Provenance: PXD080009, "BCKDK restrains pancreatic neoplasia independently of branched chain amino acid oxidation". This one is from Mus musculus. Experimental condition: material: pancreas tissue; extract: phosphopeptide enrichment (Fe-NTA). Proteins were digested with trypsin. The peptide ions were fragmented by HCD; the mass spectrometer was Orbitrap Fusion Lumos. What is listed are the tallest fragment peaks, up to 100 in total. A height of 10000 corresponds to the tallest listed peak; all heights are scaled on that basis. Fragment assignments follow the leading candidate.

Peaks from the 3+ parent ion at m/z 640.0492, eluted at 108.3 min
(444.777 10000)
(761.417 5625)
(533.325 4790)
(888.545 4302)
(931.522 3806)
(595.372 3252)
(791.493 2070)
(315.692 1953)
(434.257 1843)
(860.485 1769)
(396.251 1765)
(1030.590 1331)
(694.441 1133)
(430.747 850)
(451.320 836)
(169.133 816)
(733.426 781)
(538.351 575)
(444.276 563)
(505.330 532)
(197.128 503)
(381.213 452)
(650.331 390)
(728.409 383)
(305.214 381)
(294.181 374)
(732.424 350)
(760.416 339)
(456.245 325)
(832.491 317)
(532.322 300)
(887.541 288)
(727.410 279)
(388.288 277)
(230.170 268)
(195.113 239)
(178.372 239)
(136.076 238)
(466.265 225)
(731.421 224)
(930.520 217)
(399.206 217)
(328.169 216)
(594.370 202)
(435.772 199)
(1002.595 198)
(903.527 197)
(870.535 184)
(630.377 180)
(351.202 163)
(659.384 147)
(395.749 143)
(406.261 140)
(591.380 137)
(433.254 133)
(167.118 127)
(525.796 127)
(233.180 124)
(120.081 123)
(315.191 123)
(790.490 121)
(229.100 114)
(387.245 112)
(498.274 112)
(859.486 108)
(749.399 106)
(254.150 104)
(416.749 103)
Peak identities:
int PP-CO 167.118
int VP-CO 169.133
int PP 195.113
int VP 197.128
int PM 229.100
int PVG 254.150
int VPP 294.181
tag ion 305.214
int VPM 328.169
int PPVG 351.202
y5-H2O^2 387.245
y5^2 396.251
int PMVA 399.206
a1 406.261
b1 434.257
y6-H2O^2 435.772
y6^2 444.777
y1 451.320
int PMVAV 498.274
a2 505.330
b2 533.325
y2 538.351
y3 595.372
b3 630.377
y4 694.441
a4 733.426
b4 761.417
y5 791.493
a5 832.491
b5 860.485
y6-H2O 870.535
y6 888.545
a6 903.527
b6 931.522
a7 1002.595
b7 1030.590
Proposed peptide: [TMTpro]-EVPMVAVPPVGSK[TMTpro]
Match probability: 99%
Modified residues: a TMTpro tag on the N-terminus and a TMTpro tag on K13 | Chemical formula: C75[13C]14H150N16[15N]4O23S | Theoretical neutral mass: 1917.1255 Da | Matched intensity: 83% | Bonds covered: 12 of 12 | Organism: Mus musculus | Order not fixed by the main ion series: none